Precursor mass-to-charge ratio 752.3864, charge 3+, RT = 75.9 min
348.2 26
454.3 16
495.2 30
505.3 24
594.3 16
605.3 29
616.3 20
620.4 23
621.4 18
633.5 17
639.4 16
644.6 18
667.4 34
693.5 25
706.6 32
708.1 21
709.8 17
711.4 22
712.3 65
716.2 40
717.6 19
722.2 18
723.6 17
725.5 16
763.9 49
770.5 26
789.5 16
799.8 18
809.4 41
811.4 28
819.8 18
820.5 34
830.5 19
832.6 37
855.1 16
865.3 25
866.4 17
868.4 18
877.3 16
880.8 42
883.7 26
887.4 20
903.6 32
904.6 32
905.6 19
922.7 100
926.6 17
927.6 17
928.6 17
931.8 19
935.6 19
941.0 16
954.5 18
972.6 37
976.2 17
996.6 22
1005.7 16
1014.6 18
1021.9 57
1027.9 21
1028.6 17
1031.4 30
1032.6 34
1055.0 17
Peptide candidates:
1. NMEQLLPFFNVLSQVFNSK, secure
Theoretical neutral mass: 2254.1456 Da
Matched intensity: 31%
Cleavages seen: 12 of 18
Residues the ladder does not order: N1-M2, P7-V11, N17-S18
Marked peaks:
348.2 → y_3
495.2 → y_4
594.3 → y_5
616.3 → b_5
667.4 → b_11^2
711.4 → b_6-H2O
722.2 → y_6
763.9 → y_13^2
809.4 → y_7
820.5 → y_14^2
877.3 → y_15^2
880.8 → b_15^2
922.7 → y_8
941.0 → y_16^2
954.5 → b_16^2
1005.7 → y_17^2
1055.0 → b_18^2

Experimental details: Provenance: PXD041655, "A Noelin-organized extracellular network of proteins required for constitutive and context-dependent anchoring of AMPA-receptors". Species listed for the study: Mus musculus and Rattus norvegicus. Recorded for this sample: method: Orbitrap Elite, nanoLC-MS/MS, CID top-10, positive; genotype: wild type; treatment: affinity purification with anti-GluA1-4 antibody mix. Enzymatic digestion was performed using trypsin. Fragmented using CID. Expect fragment mass errors of up to 0.5 m/z.